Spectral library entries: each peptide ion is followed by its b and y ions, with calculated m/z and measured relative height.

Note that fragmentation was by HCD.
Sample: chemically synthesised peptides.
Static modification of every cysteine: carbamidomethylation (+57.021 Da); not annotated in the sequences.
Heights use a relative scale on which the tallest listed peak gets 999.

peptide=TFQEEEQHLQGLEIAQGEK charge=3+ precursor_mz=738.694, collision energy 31
[
mz 147.113 intens 457 y1
mz 249.123 intens 813 b2
mz 333.177 intens 576 y3
mz 377.182 intens 237 b3
mz 461.235 intens 356 y4
mz 532.273 intens 898 y5
mz 645.357 intens 542 y6
mz 661.857 intens 406 y12^2+
mz 725.886 intens 119 y13^2+
mz 764.310 intens 203 b6
mz 774.399 intens 406 y7
mz 790.407 intens 339 y14^2+
mz 854.929 intens 440 y15^2+
mz 887.483 intens 135 y8
mz 919.450 intens 999 y16^2+
mz 944.505 intens 880 y9
mz 983.479 intens 660 y17^2+
mz 1072.563 intens 508 y10
mz 1185.647 intens 457 y11
mz 1322.706 intens 186 y12
]

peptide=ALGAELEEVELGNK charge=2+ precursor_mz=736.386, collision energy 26
[
mz 147.113 intens 50 y1
mz 185.128 intens 360 b2
mz 242.150 intens 500 b3
mz 261.156 intens 80 y2
mz 313.187 intens 250 b4
mz 318.177 intens 330 y3
mz 431.261 intens 300 y4
mz 442.230 intens 330 b5
mz 515.774 intens 20 y9^2+
mz 555.314 intens 170 b6
mz 560.304 intens 350 y5
mz 580.296 intens 20 y10^2+
mz 615.814 intens 20 y11^2+
mz 644.325 intens 50 y12^2+
mz 659.372 intens 290 y6
mz 684.356 intens 100 b7
mz 700.867 intens 110 y13^2+
mz 788.415 intens 539 y7
mz 813.399 intens 90 b8
mz 912.467 intens 80 b9
mz 917.457 intens 999 y8
mz 1030.542 intens 869 y9
mz 1041.510 intens 90 b10
mz 1154.594 intens 40 b11
mz 1159.584 intens 679 y10
mz 1230.621 intens 140 y11
mz 1287.643 intens 859 y12
]

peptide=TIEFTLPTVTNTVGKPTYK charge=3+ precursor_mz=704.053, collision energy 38
[
mz 147.113 intens 120 y1
mz 215.139 intens 959 b2
mz 310.176 intens 270 y2
mz 344.182 intens 220 b3
mz 411.224 intens 80 y3
mz 508.277 intens 999 y4
mz 554.803 intens 60 y10^2+
mz 592.298 intens 10 b5
mz 604.338 intens 40 y11^2+
mz 636.372 intens 120 y5
mz 654.862 intens 70 y12^2+
mz 693.393 intens 490 y6
mz 703.388 intens 280 y13^2+
mz 759.930 intens 20 y14^2+
mz 792.461 intens 220 y7
mz 893.509 intens 170 y8
mz 1007.552 intens 200 y9
mz 1108.600 intens 320 y10
mz 1207.668 intens 90 y11
mz 1308.716 intens 90 y12
mz 1405.769 intens 270 y13
]

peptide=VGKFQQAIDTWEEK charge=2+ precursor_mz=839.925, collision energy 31
[
mz 147.113 intens 320 y1
mz 157.097 intens 30 b2
mz 276.155 intens 470 y2
mz 285.192 intens 480 b3
mz 405.198 intens 370 y3
mz 432.261 intens 959 b4
mz 560.319 intens 370 b5
mz 591.277 intens 310 y4
mz 688.378 intens 280 b6
mz 692.325 intens 859 y5
mz 759.415 intens 220 b7
mz 761.880 intens 729 y12^2+
mz 766.873 intens 40 b13^2+
mz 790.391 intens 509 y13^2+
mz 807.352 intens 819 y6
mz 872.499 intens 270 b8
mz 920.436 intens 519 y7
mz 987.526 intens 280 b9
mz 991.473 intens 999 y8
mz 1088.573 intens 130 b10
mz 1119.532 intens 609 y9
mz 1247.590 intens 549 y10
mz 1274.653 intens 130 b11
mz 1394.659 intens 739 y11
mz 1403.695 intens 150 b12
mz 1532.738 intens 70 b13
]

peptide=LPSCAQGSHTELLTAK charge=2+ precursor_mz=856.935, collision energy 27
[
mz 147.113 intens 110 y1
mz 211.144 intens 130 b2
mz 218.150 intens 150 y2
mz 298.176 intens 100 b3
mz 319.198 intens 400 y3
mz 432.282 intens 150 y4
mz 458.207 intens 80 b4
mz 529.244 intens 110 b5
mz 545.366 intens 90 y5
mz 584.756 intens 170 b11^2+
mz 628.336 intens 70 y12^2+
mz 641.298 intens 330 b12^2+
mz 657.302 intens 210 b6
mz 674.408 intens 70 y6
mz 697.840 intens 140 b13^2+
mz 708.351 intens 230 y13^2+
mz 714.324 intens 70 b7
mz 748.364 intens 180 b14^2+
mz 751.867 intens 380 y14^2+
mz 775.456 intens 110 y7
mz 783.883 intens 80 b15^2+
mz 800.393 intens 999 y15^2+
mz 912.515 intens 100 y8
mz 999.547 intens 80 y9
mz 1056.568 intens 410 y10
mz 1168.505 intens 130 b11
mz 1184.627 intens 190 y11
mz 1255.664 intens 110 y12
mz 1281.589 intens 140 b12
mz 1394.673 intens 300 b13
mz 1415.695 intens 90 y13
mz 1495.721 intens 80 b14
mz 1502.727 intens 200 y14
]